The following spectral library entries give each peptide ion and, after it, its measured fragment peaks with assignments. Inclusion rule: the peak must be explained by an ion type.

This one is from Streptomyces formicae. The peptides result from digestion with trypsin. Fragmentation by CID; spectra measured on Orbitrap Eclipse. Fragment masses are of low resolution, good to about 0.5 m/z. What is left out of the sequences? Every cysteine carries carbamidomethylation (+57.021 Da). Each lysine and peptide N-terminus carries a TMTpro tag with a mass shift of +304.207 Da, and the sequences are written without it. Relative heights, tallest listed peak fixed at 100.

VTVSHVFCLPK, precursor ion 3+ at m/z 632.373
404.28 <3> [b1]
405.78 <10> [b5-H2O^2]
414.74 <18> [b5^2]
451.32 <8> [y1]
464.25 <28> [b6^2]
537.80 <26> [b7^2]
548.39 <100> [y2]
549.39 <42> [y2 iso1]
604.33 <11> [b3]
617.84 <24> [b8^2]
661.50 <14> [y3]
662.36 <7> [y3 iso1]
674.83 <56> [b9^2]
821.54 <10> [y4]
822.40 <6> [y4 iso1]
828.44 <3> [b5]
927.55 <5> [b6]
968.49 <14> [y5]
Assignment confidence: 0.99

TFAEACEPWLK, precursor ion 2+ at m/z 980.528
406.32 <10> [b1]
451.29 <46> [y1]
553.31 <13> [b2]
564.34 <11> [y2]
624.34 <13> [b3]
725.46 <6> [a4]
753.37 <37> [b4]
824.46 <23> [b5]
847.48 <100> [y4]
848.54 <20> [y4 iso1]
971.44 <9> [parent-H2O^2]
984.47 <8> [b6]
1085.51 <7> [a7]
1113.48 <95> [b7]
1114.58 <9> [b7 iso1]
1136.55 <17> [y6]
1207.65 <32> [y7]
1208.60 <6> [y7 iso1]
1336.69 <18> [y8]
1368.64 <6> [a9]
1396.59 <27> [b9]
1407.71 <19> [y9]
1509.76 <49> [b10]
1510.57 <6> [b10 iso1]
1554.77 <20> [y10]
Assignment confidence: 0.99

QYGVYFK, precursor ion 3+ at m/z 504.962
299.65 <22> [y2^2]
376.65 <27> [b4^2]
381.25 <70> [y3^2]
430.77 <4> [y4^2]
451.31 <100> [y1]
452.24 <12> [y1 iso1]
458.19 <92> [b5^2]
499.04 <11> [parent-H2O^3]
531.73 <42> [b6^2]
596.32 <2> [b2]
598.39 <75> [y2]
599.33 <13> [y2 iso1]
653.22 <19> [b3]
654.18 <2> [b3 iso1]
752.41 <83> [b4]
753.36 <17> [b4 iso1]
761.46 <17> [y3]
762.48 <6> [y3 iso1]
915.52 <24> [b5]
916.46 <8> [b5 iso1]
Assignment confidence: 0.99

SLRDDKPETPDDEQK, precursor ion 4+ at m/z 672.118
446.18 <60> [b5^2]
451.30 <34> [y1]
477.28 <12> [a2]
517.54 <24> [b8^3]
562.40 <9> [y2-NH3]
579.43 <28> [y2]
621.86 <100> [b11^3]
659.95 <73> [b12^3]
690.35 <12> [y3-H2O]
703.31 <36> [b13^3]
708.41 <31> [y3]
745.83 <54> [b14^3]
823.35 <20> [y4]
897.98 <23> [y10^2]
1136.56 <9> [y7]
Assignment confidence: 0.99

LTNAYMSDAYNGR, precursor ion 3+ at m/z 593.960
346.13 <33> [y3]
500.25 <74> [b6^2]
509.28 <96> [y4]
510.29 <40> [y4 iso1]
543.22 <43> [b7^2]
580.29 <39> [y5]
633.42 <20> [b3]
636.25 <46> [b9^2]
695.30 <45> [y6]
704.37 <100> [b4]
705.42 <43> [b4 iso1]
718.32 <25> [b10^2]
782.30 <97> [y7]
867.46 <89> [b5]
868.51 <59> [b5 iso1]
896.37 <16> [y8-NH3]
913.38 <39> [y8]
Assignment confidence: 0.99

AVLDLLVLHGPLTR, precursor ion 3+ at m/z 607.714
340.72 <19> [y6^2]
397.71 <16> [y7^2]
486.28 <20> [y4]
515.33 <31> [b7^2]
543.32 <90> [y5]
640.40 <41> [b9^2]
668.42 <20> [b10^2]
680.35 <100> [y6]
703.43 <50> [b4]
704.40 <21> [b4 iso1]
793.40 <28> [y7]
816.52 <45> [b5]
817.47 <25> [b5 iso1]
892.53 <19> [y8]
929.53 <22> [b6]
930.49 <12> [b6 iso1]
1028.69 <26> [b7]
1029.61 <13> [b7 iso1]
1141.72 <15> [b8]
Assignment confidence: 0.99